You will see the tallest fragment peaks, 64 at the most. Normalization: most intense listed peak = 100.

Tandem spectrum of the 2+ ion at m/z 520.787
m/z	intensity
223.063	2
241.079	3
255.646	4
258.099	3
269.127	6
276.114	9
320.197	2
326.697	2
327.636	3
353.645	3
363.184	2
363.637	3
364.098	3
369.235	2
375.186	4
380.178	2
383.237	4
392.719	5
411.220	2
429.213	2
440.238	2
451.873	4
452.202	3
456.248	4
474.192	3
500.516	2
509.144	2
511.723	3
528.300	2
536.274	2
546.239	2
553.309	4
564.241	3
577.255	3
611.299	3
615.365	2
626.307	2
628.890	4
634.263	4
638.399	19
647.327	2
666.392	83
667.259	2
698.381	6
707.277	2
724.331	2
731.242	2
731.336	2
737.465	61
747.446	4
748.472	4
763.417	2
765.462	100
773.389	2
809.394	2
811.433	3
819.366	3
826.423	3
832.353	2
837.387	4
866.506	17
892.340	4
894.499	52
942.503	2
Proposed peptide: ERLGPLVEQ (confidence 90%)
Intensity explained: 73% | Bond coverage: 5 of 8 | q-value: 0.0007 | Observed mass: 1039.559 Da | Termini: one end was not made by the enzyme | Residues whose order the peaks leave open: E1-G4
Annotation: {"b_2-17": 269.127, "y_2": 276.114, "y_3": 375.186, "b_7^2+": 383.237, "b_4": 456.248, "b_5-17": 536.274, "b_5": 553.309, "a_6": 638.399, "b_6": 666.392, "a_7": 737.465, "b_7-18": 747.446, "b_7": 765.462, "a_8": 866.506, "b_8": 894.499}

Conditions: In terms of species, the sample is from Sus scrofa domesticus. Sample details: material: wound fluid from dressing; time: 24 hours post infection (day 1); extract: endogenous peptides (30 kDa filtrate). Peptides were produced with trypsin as the protease. Run on timsTOF HT.